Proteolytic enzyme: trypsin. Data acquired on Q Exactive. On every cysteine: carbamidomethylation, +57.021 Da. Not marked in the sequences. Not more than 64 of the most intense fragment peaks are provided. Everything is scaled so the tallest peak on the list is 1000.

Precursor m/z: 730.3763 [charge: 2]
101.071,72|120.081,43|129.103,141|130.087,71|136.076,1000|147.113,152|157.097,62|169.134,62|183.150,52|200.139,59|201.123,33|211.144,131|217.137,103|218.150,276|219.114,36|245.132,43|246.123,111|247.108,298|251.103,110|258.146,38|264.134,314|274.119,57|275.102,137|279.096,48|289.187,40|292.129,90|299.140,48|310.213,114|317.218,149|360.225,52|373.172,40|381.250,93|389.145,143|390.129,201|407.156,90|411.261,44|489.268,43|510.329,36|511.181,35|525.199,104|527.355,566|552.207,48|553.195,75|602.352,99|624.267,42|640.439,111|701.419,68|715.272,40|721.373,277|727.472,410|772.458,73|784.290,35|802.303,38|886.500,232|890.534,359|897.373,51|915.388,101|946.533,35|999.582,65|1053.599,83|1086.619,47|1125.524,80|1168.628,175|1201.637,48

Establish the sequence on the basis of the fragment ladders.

The neutral mass of the precursor (m/z 730.3763, 2+) is 1458.738 Da.

y ladder as read from the C-terminus, with water plus a proton (19.018) as the base:
y1 147.113: +128.095 = K
y2 218.150: +71.037 = A
y3 317.218: +99.068 = V
y5 527.355: +210.137 = a gap, perhaps L/I + P
y6 640.439: +113.084 = L/I
y7 727.472: +87.033 = S
y8 890.534: +163.062 = Y
y9 1053.599: +163.065 = Y
y10 1168.628: +115.029 = D
From the final y ion to the full peptide (MH+): 291.12 = a gap, perhaps Q + Y

Series: b; read from: N-terminus; start: a proton (1.007):
b2 292.129: +291.122 = a gap, perhaps Q + Y
b3 407.156: +115.027 = D

That gives [291.122]DYYSL[210.137]VAK; these steps do not settle the rest. Leu and Ile weigh the same, so both are written L.

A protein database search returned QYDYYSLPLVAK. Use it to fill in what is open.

The gap of 291.122 is QY, calculated 291.122.
The gap of 210.137 is PL, calculated 210.137.
Total: 1458.739 Da calculated, 1458.738 Da from the precursor.

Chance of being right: 99%
Fragment ions: 147.113 (y1+); 218.150 (y2+); 317.218 (y3+); 527.355 (y5+); 640.439 (y6+); 727.472 (y7+); 890.534 (y8+); 1053.599 (y9+); 1168.628 (y10+); 292.129 (b2+); 407.156 (b3+); 129.103 (y1-H2O+); 130.087 (y1-NH3+); 200.139 (y2-H2O+); 201.123 (y2-NH3+); 510.329 (y5-NH3+); 274.119 (b2-H2O+); 275.102 (b2-NH3+); 389.145 (b3-H2O+); 390.129 (b3-NH3+); 552.207 (b4-H2O+); 553.195 (b4-NH3+); 715.272 (b5-H2O+); 802.303 (b6-H2O+); 915.388 (b7-H2O+); 1125.524 (b9-H2O+); 101.071 (a1+); 264.134 (a2+); 721.373 (precursor-H2O++); 183.150 (internal-LP-CO); 211.144 (internal-LP); 251.103 (internal-YS); 279.096 (internal-YD); 310.213 (internal-PLV); 381.250 (internal-PLVA); 411.261 (internal-SLPL); 136.076 (Imm-Y)